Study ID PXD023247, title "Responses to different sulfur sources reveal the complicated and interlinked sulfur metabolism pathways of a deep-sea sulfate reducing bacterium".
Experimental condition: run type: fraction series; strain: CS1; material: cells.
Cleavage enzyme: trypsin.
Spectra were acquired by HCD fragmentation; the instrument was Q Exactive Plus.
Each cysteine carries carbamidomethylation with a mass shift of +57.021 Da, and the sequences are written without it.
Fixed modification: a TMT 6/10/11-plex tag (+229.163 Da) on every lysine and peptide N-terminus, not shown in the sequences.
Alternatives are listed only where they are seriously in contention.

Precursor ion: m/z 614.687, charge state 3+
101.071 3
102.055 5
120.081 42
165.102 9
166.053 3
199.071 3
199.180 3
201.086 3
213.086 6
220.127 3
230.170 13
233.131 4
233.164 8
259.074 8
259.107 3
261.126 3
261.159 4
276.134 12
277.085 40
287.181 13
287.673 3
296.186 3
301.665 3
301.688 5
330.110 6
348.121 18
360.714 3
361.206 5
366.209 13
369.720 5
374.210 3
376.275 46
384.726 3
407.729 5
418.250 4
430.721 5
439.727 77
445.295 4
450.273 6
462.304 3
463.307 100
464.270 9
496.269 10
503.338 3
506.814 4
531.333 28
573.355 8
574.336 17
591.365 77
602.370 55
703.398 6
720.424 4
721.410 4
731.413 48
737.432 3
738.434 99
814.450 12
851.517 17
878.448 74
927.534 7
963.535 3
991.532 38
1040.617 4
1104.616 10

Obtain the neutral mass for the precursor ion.
The calculation (m/z − 1.00728) × 3 returns 1841.039 Da.

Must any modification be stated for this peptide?
Yes. Modification(s): oxidation on M6.

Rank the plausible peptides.
TSLAEM[Oxidation]LLFQSK
Posterior probability: 99%

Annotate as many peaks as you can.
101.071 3 Imm-Q
102.055 5 Imm-E
120.081 42 Imm-F
165.102 9 ?
166.053 3 ?
199.071 3 ?
199.180 3 ?
201.086 3 AE internal
213.086 6 ?
220.127 3 ?
230.170 13 whole tag
233.131 4 M[Oxidation]L-CO internal
233.164 8 LF-CO internal
259.074 8 EM[Oxidation]-H2O internal
259.107 3 ?
261.126 3 M[Oxidation]L internal
261.159 4 LF internal
276.134 12 FQ internal
277.085 40 EM[Oxidation] internal
287.181 13 y3-H2O++
287.673 3 y3-NH3++
296.186 3 y3++
301.665 3 ?
301.688 5 ?
330.110 6 AEM[Oxidation]-H2O internal
348.121 18 AEM[Oxidation] internal
360.714 3 y4-H2O++
361.206 5 y4-NH3++
366.209 13 ?
369.720 5 y4++
374.210 3 M[Oxidation]LL internal
376.275 46 y1
384.726 3 ?
407.729 5 ?
418.250 4 b2
430.721 5 ?
439.727 77 ?
445.295 4 y2-H2O
450.273 6 ?
462.304 3 ?
463.307 100 y2
464.270 9 ?
496.269 10 ?
503.338 3 a3
506.814 4 ?
531.333 28 b3
573.355 8 y3-H2O
574.336 17 y3-NH3
591.365 77 y3
602.370 55 b4
703.398 6 ?
720.424 4 y4-H2O
721.410 4 y4-NH3
731.413 48 b5
737.432 3 ?
738.434 99 y4
814.450 12 b6-CH4SO
851.517 17 y5
878.448 74 b6
927.534 7 b7-CH4SO
963.535 3 a7
991.532 38 b7
1040.617 4 b8-CH4SO
1104.616 10 b8